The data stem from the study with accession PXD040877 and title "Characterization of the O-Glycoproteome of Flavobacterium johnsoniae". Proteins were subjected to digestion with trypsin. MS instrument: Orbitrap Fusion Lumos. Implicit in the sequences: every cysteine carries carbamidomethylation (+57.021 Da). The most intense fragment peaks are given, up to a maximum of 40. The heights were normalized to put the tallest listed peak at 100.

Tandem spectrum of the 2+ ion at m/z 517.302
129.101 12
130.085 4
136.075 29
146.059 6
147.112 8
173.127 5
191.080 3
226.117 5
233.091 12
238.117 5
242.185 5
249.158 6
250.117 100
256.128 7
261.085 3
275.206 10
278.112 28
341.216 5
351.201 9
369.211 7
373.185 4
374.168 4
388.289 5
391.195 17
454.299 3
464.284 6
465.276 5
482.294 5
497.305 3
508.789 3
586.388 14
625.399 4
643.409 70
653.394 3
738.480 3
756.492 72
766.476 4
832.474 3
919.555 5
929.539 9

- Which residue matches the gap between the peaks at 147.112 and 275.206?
  The separation is 128.094, consistent with lysine (K) at residue mass 128.095.

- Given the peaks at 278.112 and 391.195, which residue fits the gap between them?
  The match is leucine or isoleucine (L/I): gap 113.083, residue mass 113.084.

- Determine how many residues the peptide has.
  Its length is 9 residues.

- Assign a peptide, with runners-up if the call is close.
  NYLGPTLKK
Est. probability: 0.99

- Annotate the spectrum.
  * 129.101 = y1-H2O
* 130.085 = y1-NH3
* 136.075 = imm(Y)
* 147.112 = y1
* 238.117 = int. GPT-H2O
* 242.185 = int. LK
* 250.117 = a2
* 256.128 = int. GPT
* 261.085 = b2-NH3
* 275.206 = y2
* 278.112 = b2
* 369.211 = int. LGPT
* 373.185 = b3-H2O
* 374.168 = b3-NH3
* 388.289 = y3
* 391.195 = b3
* 508.789 = parent-NH3^2+
* 586.388 = y5
* 625.399 = y6-H2O
* 643.409 = y6
* 738.480 = y7-H2O
* 756.492 = y7
* 919.555 = y8

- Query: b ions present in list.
  b2 and b3.

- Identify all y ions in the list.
  y1, y2, y3, y5, y6, y7 and y8.

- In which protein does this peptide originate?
  Candidate beta-glycosidase Glycoside hydrolase family 30 (Fjoh_1562, A5FJM0), residues 258 to 266.